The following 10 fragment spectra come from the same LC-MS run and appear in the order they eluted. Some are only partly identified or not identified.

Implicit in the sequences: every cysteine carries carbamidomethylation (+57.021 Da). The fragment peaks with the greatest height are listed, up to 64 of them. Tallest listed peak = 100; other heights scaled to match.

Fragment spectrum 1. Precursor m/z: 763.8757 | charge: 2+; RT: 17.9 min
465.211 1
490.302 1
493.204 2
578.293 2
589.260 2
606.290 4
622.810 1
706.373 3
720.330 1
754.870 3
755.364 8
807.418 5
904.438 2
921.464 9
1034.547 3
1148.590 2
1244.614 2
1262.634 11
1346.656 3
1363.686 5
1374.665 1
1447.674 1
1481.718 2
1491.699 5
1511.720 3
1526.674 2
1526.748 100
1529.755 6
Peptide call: YTNNLNTSENTKK [99%]
Mass error: -0.3 ppm
Matched intensity: 89%
Annotation: 465.211 is a(4) | 490.302 is y(4) | 493.204 is b(4) | 578.293 is a(5) | 589.260 is b(5)-NH3 | 606.290 is b(5) | 622.810 is y(11)-H2O++ | 706.373 is y(6) | 720.330 is b(6) | 754.870 is precursor-H2O++ | 755.364 is precursor-NH3++ | 807.418 is y(7) | 904.438 is y(8)-NH3 | 921.464 is y(8) | 1034.547 is y(9) | 1148.590 is y(10) | 1244.614 is y(11)-H2O | 1262.634 is y(11) | 1346.656 is y(12)-NH3 | 1363.686 is y(12) | 1526.748 is precursor

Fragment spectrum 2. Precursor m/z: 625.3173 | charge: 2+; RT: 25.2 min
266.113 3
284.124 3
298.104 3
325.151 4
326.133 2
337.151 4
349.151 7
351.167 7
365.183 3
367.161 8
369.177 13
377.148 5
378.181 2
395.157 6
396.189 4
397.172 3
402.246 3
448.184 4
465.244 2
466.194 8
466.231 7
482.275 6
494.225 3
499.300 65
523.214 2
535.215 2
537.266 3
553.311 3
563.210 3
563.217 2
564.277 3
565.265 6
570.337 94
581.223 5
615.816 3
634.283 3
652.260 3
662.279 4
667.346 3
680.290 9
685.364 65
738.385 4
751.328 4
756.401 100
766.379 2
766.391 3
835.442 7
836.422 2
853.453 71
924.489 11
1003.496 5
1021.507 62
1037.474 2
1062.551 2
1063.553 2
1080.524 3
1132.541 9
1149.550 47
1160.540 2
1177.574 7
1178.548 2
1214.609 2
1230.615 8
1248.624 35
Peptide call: VEN(-nh3)APADAPNIR [75%]
Annotation: 266.113 is internal-N(-nh3)AP | 284.124 is internal-PAD | 298.104 is internal-EN(-nh3)A | 326.133 is b(3) | 337.151 is internal-N(-nh3)APA | 369.177 is a(4) | 395.157 is internal-EN(-nh3)AP | 397.172 is b(4) | 402.246 is y(3) | 466.231 is a(5) | 482.275 is y(4)-NH3 | 494.225 is b(5) | 499.300 is y(4) | 537.266 is a(6) | 553.311 is y(5)-NH3 | 565.265 is b(6) | 570.337 is y(5) | 662.279 is b(7)-H2O | 680.290 is b(7) | 685.364 is y(6) | 738.385 is y(7)-H2O | 751.328 is b(8) | 756.401 is y(7) | 835.442 is y(8)-H2O | 836.422 is y(8)-NH3 | 853.453 is y(8) | 924.489 is y(9) | 1003.496 is y(10)-H2O | 1021.507 is y(10) | 1132.541 is y(11)-H2O

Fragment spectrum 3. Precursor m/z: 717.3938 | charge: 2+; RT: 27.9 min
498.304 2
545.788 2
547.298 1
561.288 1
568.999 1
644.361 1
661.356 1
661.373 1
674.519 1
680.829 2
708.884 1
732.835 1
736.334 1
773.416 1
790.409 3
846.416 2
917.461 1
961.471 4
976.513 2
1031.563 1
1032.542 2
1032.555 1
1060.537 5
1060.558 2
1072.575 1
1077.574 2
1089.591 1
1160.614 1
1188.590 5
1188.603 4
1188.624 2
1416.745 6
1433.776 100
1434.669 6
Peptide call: ILDRYQ(deam)GNVQVK [90%]
Mass error: +3.9 ppm
Matched intensity: 73%
Annotation: 498.304 is b(4) | 661.373 is b(5) | 708.884 is precursor-NH3++ | 773.416 is y(7) | 790.409 is b(6) | 961.471 is b(8) | 1032.542 is a(9) | 1060.537 is b(9) | 1160.614 is a(10) | 1188.603 is b(10) | 1433.776 is precursor

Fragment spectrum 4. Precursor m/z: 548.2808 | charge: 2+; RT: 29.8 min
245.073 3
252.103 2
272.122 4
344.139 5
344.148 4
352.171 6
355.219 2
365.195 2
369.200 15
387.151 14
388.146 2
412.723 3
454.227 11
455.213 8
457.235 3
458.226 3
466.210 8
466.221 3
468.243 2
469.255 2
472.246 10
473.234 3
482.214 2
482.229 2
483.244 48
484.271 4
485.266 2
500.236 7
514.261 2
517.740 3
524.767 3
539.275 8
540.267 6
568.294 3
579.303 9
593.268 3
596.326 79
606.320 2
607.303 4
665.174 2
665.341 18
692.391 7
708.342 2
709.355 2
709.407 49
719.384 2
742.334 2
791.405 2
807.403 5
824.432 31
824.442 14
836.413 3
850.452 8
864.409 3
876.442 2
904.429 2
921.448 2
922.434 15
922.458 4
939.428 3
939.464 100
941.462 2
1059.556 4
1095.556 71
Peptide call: GVDN(deam)LLNHGR [99%]
Mass error: +0.2 ppm
Matched intensity: 72%
Annotation: 272.122 is b(3) | 344.148 is internal-DN(deam)L | 352.171 is y(3)-NH3 | 365.195 is internal-LNH | 369.200 is y(3) | 387.151 is b(4) | 412.723 is y(7)++ | 466.221 is y(4)-NH3 | 482.229 is b(5)-H2O | 483.244 is y(4) | 500.236 is b(5) | 539.275 is precursor-H2O++ | 579.303 is y(5)-NH3 | 596.326 is y(5) | 692.391 is y(6)-NH3 | 709.355 is b(7)-H2O | 709.407 is y(6) | 807.403 is y(7)-NH3 | 824.442 is y(7) | 864.409 is b(8) | 904.429 is b(9)-NH3 | 921.448 is b(9) | 922.434 is y(8)-NH3 | 939.464 is y(8) | 1095.556 is precursor

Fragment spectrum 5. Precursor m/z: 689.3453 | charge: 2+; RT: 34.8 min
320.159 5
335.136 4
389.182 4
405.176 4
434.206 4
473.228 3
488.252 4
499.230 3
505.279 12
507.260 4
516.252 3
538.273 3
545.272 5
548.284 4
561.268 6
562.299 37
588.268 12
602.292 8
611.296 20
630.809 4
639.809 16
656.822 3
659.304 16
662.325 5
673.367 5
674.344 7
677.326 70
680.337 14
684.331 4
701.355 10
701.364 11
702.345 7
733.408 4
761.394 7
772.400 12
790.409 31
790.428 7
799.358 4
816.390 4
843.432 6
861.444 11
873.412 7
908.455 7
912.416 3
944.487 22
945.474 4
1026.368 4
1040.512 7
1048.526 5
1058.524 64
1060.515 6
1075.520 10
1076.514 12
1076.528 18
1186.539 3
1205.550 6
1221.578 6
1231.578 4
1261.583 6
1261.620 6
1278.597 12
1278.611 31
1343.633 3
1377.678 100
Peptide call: VGYNTAIN(-nh3)GPFNK [75%]
Annotation: 320.159 is b(3) | 335.136 is internal-GYN | 434.206 is b(4) | 488.252 is y(4)-NH3 | 505.279 is y(4) | 545.272 is y(5)-NH3 | 562.299 is y(5) | 588.268 is b(6)-H2O | 602.292 is y(11)-H2O++ | 611.296 is y(11)++ | 630.809 is y(12)-H2O++ | 639.809 is y(12)++ | 659.304 is y(6) | 680.337 is precursor-H2O++ | 701.364 is b(7)-H2O | 702.345 is b(7)-NH3 | 772.400 is y(7) | 799.358 is b(8)-NH3 | 816.390 is b(8) | 843.432 is y(8) | 873.412 is b(9) | 944.487 is y(9) | 1040.512 is y(10)-H2O | 1058.524 is y(10) | 1221.578 is y(11) | 1231.578 is b(12) | 1261.583 is y(12)-NH3 | 1278.611 is y(12) | 1377.678 is precursor

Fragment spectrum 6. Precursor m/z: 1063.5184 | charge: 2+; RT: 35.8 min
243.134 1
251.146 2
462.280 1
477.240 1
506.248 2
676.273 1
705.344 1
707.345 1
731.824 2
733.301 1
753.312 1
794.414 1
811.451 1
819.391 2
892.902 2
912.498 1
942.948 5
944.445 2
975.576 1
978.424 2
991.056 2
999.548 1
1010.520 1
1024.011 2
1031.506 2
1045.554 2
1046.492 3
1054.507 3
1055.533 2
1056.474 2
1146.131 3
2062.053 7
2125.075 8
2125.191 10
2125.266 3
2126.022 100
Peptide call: Q(deam)LVFSEM(ox)GAYATHNVSNIK [75%]
Annotation: 243.134 is b(2) | 705.344 is b(6) | 794.414 is y(7)-NH3 | 811.451 is y(7) | 819.391 is y(15)++ | 892.902 is y(16)++ | 912.498 is y(8) | 1054.507 is precursor-H2O++ | 2126.022 is precursor

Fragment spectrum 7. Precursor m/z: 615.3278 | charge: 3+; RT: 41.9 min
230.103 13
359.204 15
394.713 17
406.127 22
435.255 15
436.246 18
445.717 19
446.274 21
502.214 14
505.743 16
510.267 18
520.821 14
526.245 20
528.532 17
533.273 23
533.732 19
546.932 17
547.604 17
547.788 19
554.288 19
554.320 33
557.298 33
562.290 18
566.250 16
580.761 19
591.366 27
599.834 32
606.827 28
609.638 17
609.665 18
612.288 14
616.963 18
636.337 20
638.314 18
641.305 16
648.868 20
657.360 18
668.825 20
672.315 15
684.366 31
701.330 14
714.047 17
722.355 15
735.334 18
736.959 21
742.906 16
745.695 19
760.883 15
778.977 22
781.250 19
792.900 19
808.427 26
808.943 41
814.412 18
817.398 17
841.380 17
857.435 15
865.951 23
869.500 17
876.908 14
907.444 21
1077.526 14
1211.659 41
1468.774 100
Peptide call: LDFTGVVQN(deam)TITNHKR [65%] or LDFTGVVQ(deam)NTITNHKR [20%]
The site of the modification is ambiguous.
Annotation, taking the likeliest candidate: 435.255 is y(7)++ | 547.788 is y(9)-H2O++ | 554.320 is y(4) | 808.427 is y(14)++ | 857.435 is y(15)-NH3++ | 865.951 is y(15)++ | 869.500 is y(7) | 1211.659 is y(10)

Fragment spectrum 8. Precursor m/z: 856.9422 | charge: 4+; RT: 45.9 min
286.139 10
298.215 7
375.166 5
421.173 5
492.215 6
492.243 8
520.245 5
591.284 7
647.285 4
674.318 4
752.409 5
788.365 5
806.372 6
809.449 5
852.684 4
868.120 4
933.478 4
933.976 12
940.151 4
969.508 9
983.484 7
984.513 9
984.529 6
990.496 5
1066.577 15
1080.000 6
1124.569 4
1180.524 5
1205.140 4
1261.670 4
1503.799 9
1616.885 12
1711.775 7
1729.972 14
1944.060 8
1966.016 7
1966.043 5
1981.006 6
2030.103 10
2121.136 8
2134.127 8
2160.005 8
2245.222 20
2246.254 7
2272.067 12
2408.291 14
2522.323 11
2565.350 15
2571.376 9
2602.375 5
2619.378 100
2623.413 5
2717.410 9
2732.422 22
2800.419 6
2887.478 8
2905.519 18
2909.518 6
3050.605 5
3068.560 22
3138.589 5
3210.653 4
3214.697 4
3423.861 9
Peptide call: VDAAYATNPNYITSDVIIIDKYPGKGNQ(deam)NLR [40%] or VDAAYATNPNYITSDVIIIDKYPGKGN(deam)QNLR [25%] or VDAAYATNPNYITSDVIIIDKYPGKGNQN(deam)LR [25%]
The site of the modification is ambiguous.
Annotation, taking the likeliest candidate: 286.139 is b(3) | 375.166 is internal-PNY | 421.173 is internal-DAAY | 520.245 is b(5) | 591.284 is b(6) | 674.318 is b(7)-H2O | 752.409 is y(13)++ | 788.365 is b(8)-H2O | 806.372 is b(8) | 852.684 is precursor-NH3++++ | 984.529 is y(9) | 1066.577 is y(19)++ | 1180.524 is b(11) | 1261.670 is y(22)++ | 1503.799 is y(13) | 1616.885 is y(14) | 1729.972 is y(15) | 1944.060 is y(17) | 2245.222 is y(20) | 2408.291 is y(21) | 2522.323 is y(22) | 2602.375 is y(23)-NH3 | 2619.378 is y(23) | 2887.478 is y(26)-H2O | 2905.519 is y(26) | 3050.605 is y(27)-H2O | 3068.560 is y(27) | 3210.653 is y(29)

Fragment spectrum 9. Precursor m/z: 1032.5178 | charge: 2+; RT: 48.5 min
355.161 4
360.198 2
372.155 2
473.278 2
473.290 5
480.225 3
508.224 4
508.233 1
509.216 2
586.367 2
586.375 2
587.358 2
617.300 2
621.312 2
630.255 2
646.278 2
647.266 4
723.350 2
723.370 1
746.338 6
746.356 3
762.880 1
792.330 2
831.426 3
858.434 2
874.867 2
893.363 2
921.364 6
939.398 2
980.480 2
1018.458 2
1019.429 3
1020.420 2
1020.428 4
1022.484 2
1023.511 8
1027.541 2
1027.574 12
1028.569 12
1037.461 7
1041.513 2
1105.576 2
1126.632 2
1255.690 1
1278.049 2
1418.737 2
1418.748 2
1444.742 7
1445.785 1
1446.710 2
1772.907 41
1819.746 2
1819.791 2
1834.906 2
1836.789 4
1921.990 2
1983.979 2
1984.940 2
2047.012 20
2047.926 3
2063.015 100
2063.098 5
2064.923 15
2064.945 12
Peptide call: QYPAGEYQ(deam)VPCALIIGQR [90%]
Mass error: +3.1 ppm
Matched intensity: 33%
Annotation: 355.161 is internal-PAGE | 360.198 is y(3) | 372.155 is b(3)-NH3 | 473.278 is y(4) | 586.367 is y(5) | 646.278 is b(6) | 647.266 is internal-PAGEYQ(deam) | 792.330 is b(7)-NH3 | 921.364 is b(8)-NH3 | 1019.429 is b(9)-H2O | 1020.428 is b(9)-NH3 | 1023.511 is precursor-H2O++ | 1027.574 is y(9) | 1028.569 is y(9) iso1 | 1037.461 is b(9) | 1126.632 is y(10) | 1255.690 is y(11) | 1418.748 is y(12) | 1772.907 is y(16)

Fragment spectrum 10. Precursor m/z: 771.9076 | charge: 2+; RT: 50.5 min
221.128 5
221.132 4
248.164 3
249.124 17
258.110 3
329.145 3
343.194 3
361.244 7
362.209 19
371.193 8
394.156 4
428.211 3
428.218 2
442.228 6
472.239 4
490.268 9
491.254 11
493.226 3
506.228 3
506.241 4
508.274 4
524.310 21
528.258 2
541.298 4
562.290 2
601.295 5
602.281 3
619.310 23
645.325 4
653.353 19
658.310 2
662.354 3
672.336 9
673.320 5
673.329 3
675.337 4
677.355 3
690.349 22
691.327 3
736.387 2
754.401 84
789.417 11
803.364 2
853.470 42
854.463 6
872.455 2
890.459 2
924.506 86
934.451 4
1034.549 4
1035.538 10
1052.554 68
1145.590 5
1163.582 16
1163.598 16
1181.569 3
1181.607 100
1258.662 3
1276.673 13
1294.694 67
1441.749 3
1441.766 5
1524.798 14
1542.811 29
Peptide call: TFIQ(deam)QAVTEYITK [99%]
Mass error: +1.9 ppm
Matched intensity: 77%
Annotation: 221.128 is a(2) | 248.164 is y(2) | 249.124 is b(2) | 258.110 is internal-Q(deam)Q | 329.145 is internal-Q(deam)QA | 361.244 is y(3) | 362.209 is b(3) | 371.193 is internal-IQ(deam)Q | 428.218 is internal-Q(deam)QAV | 442.228 is internal-IQ(deam)QA | 491.254 is b(4) | 524.310 is y(4) | 601.295 is b(5)-H2O | 602.281 is b(5)-NH3 | 619.310 is b(5) | 653.353 is y(5) | 662.354 is a(6) | 672.336 is b(6)-H2O | 673.320 is b(6)-NH3 | 690.349 is b(6) | 736.387 is y(6)-H2O | 754.401 is y(6) | 789.417 is b(7) | 853.470 is y(7) | 872.455 is b(8)-H2O | 890.459 is b(8) | 924.506 is y(8) | 1034.549 is y(9)-H2O | 1035.538 is y(9)-NH3 | 1163.598 is y(10)-H2O | 1181.607 is y(10) | 1276.673 is y(11)-H2O | 1294.694 is y(11) | 1542.811 is precursor

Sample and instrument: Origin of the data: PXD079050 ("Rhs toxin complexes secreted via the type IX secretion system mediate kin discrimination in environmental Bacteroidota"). The sample was obtained from Chryseobacterium nematophagum. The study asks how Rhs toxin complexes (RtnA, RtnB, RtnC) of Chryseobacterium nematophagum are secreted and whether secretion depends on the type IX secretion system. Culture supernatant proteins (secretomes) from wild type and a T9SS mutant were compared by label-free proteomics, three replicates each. Recorded for this sample: material: culture supernatant (secreted proteins); genotype: wild type; time: overnight culture; extract: TCA precipitation. The proteins underwent trypsin digestion. Measured on timsTOF HT.